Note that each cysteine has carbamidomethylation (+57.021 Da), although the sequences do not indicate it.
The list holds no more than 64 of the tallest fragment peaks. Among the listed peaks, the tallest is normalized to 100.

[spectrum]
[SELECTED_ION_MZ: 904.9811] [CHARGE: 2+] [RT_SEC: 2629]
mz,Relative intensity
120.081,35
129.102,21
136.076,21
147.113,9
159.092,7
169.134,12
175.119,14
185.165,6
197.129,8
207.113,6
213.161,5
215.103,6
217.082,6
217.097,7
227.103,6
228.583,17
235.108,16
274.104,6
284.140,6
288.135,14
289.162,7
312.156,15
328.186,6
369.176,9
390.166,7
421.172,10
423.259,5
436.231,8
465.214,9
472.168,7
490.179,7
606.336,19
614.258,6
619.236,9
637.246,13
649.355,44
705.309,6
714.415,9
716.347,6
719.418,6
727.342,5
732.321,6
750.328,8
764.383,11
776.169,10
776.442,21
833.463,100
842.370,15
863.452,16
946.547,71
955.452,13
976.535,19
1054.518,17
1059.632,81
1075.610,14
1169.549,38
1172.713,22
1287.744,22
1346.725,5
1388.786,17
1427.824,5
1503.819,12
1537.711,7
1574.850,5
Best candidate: FSADTDILLGGLGLFGGR (99%)
Modified residues: none
Mass error: +0.4 ppm
Matched intensity: 55%
Backbone bonds with an ion: 14 of 17
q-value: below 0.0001
Source protein: E3 ubiquitin-protein ligase MYCBP2 (MYCBP2, O75592)
Observed mass: 1807.948 Da
Order taken from the database: F1-S2, G13-L14
Peak identities: immonium F (120.081), y1 (175.119), a2 (207.113), internal DT (217.082), b2-H2O (217.097), b2 (235.108), internal SAD (274.104), b3-H2O (288.135), y3 (289.162), b4 (421.172), y4 (436.231), y6 (606.336), b6-H2O (619.236), b6 (637.246), y7 (719.418), b7-H2O (732.321), b7 (750.328), y8 (776.442), y9 (833.463), y10 (946.547), y11 (1059.632), y12 (1172.713), y13 (1287.744), y14 (1388.786), y15 (1503.819), y16 (1574.850)

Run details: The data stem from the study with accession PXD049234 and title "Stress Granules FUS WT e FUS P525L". Organism of origin: Homo sapiens. Conditions of this sample: material: stress granule immunoprecipitate; genotype: FUS wild type; treatment: anti-GFP pull-down (GFP-G3BP1); stress: sodium arsenite 0.5 mM. Proteolysis: trypsin. Recorded with HCD fragmentation (instrument: Orbitrap Exploris 480).